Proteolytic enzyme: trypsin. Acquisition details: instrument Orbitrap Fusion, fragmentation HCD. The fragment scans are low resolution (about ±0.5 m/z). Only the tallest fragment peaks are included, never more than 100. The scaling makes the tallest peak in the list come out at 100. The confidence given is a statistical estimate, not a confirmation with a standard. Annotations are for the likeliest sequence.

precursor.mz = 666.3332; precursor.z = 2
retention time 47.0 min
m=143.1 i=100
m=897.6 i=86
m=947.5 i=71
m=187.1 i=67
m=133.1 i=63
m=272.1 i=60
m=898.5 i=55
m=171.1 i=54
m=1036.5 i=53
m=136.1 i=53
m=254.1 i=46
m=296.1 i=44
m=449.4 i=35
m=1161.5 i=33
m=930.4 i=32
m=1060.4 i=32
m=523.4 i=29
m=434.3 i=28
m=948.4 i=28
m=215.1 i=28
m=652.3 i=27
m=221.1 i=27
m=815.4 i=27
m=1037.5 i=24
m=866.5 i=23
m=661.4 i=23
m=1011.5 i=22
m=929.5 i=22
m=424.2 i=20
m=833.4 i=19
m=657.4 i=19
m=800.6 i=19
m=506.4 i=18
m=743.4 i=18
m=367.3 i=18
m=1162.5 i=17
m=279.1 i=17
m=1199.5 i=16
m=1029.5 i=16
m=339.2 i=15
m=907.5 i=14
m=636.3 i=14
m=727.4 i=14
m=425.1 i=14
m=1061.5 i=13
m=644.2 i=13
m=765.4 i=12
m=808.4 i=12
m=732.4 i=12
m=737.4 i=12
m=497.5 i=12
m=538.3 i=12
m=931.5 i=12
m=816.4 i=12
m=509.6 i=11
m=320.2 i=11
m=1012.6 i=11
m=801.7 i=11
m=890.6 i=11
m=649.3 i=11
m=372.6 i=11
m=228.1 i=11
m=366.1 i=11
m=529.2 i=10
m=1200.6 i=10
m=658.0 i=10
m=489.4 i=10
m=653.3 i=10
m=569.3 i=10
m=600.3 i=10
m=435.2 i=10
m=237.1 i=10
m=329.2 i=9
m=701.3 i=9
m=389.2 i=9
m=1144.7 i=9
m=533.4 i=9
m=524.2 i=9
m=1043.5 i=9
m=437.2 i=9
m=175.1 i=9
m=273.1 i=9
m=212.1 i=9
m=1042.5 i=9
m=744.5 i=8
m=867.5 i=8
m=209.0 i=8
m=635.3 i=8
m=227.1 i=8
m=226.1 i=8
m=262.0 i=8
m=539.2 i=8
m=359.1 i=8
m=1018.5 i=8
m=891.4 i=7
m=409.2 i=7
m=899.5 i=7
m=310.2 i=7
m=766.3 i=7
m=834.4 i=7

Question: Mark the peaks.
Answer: 133.1: y(1), 136.1: imm(Y), 143.1: a(2), 171.1: b(2), 254.1: b(3)-H2O, 272.1: b(3), 279.1: y(2)-NH3, 296.1: y(2), 524.2: y(4), 600.3: b(6), 657.4: parent-H2O^2, 661.4: y(5), 732.4: y(6), 808.4: b(8), 815.4: y(7)-H2O, 816.4: y(7)-H2O+i, 833.4: y(7), 834.4: y(7)+i, 907.5: b(9), 930.4: y(8)-NH3, 931.5: y(8)-NH3+i, 947.5: y(8), 948.4: y(8)+i, 1018.5: b(10)-H2O, 1036.5: b(10), 1037.5: b(10)+i, 1042.5: y(9)-H2O, 1060.4: y(9), 1061.5: y(9)+i, 1161.5: y(10), 1162.5: y(10)+i, 1199.5: b(11), 1200.6: b(11)+i

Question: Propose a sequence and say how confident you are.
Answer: GITINTAHVEYN
Est. probability: 0.99